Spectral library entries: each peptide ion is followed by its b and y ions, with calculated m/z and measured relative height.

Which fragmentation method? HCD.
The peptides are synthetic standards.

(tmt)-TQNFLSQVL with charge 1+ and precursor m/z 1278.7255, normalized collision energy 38
573.319  100 b3,
720.388  79 b4,
459.276  42 b2,
833.472  40 b5,
331.218  37 b1,
920.504  31 b6,
1048.562  19 b7,
1147.631  3 b8,
231.170  1 y2

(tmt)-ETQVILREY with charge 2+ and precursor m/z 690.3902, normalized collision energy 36
687.387  100 b4,
800.472  80 b5,
588.319  59 b3,
535.332  56 b7 2+,
1021.568  51 y8,
359.213  28 b1,
913.556  28 b6,
920.520  14 y7,
182.081  12 y1,
792.461  12 y6,
460.260  11 b2,
693.393  9 y5,
467.225  8 y3,
580.309  7 y4,
311.124  5 y2

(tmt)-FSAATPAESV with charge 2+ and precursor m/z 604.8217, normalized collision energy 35
707.393  100 b5,
606.345  59 b4,
205.118  36 y2,
535.308  23 b3,
875.482  17 b7,
118.086  15 y1,
377.239  11 b1,
464.271  11 b2,
1004.525  11 b8,
502.251  9 y5,
334.161  2 y3,
804.445  2 b6

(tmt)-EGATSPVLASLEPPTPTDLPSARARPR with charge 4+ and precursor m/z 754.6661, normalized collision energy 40
871.472  100 b7,
675.351  61 b5,
816.452  56 y15 2+,
512.312  40 y9 2+,
668.876  21 y12 2+,
767.926  20 y14 2+,
984.556  17 b8,
588.319  16 b4,
175.119  12 y1,
272.172  11 y2,
487.271  11 b3,
544.637  10 y15 3+,
719.400  9 y13 2+,
1023.617  9 y9,
1055.593  9 b9,
1142.625  8 b10,
446.253  6 y12 3+,
620.349  6 y11 2+,
359.213  4 b1,
416.234  4 b2,
455.770  4 y8 2+,
772.404  4 b6,
880.974  4 y16 2+,
910.533  4 y8,
569.826  3 y10 2+,
981.032  3 y18 2+,
1016.550  3 y19 2+,
1384.752  3 b12,
937.516  2 y17 2+,
1336.744  2 y12,
499.310  1 y4

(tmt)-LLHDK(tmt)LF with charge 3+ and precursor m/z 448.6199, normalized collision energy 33
354.716  100 b4 2+,
456.338  69 b2,
297.202  35 b3 2+,
533.345  23 b5 2+,
343.254  22 b1,
751.455  20 y4,
636.428  16 y3,
318.718  12 y3 2+,
444.761  7 y5 2+,
708.424  6 b4,
166.086  4 y1,
279.170  4 y2,
589.887  4 b6 2+,
593.397  4 b3,
501.303  2 y6 2+,
888.514  1 y5

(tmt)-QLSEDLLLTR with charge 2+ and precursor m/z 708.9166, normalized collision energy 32
802.414  100 b5,
615.419  98 y5,
358.229  47 b1,
175.119  41 y1,
1028.583  40 b7,
915.498  39 b6,
1059.604  37 y9,
946.520  27 y8,
471.313  21 b2,
687.387  18 b4,
1141.667  17 b8,
730.446  15 y6,
1242.714  11 b9,
558.345  8 b3,
276.167  7 y2,
859.488  6 y7,
389.251  5 y3,
502.335  4 y4

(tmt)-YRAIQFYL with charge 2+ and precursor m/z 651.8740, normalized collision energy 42
431.261  100 b5 2+,
861.514  36 b5,
295.165  24 y2,
504.795  20 b6 2+,
733.456  20 b4,
586.327  16 b7 2+,
367.232  15 b4 2+,
132.102  12 y1,
549.335  12 b2,
620.372  10 b3,
393.234  9 b1,
1008.583  7 b6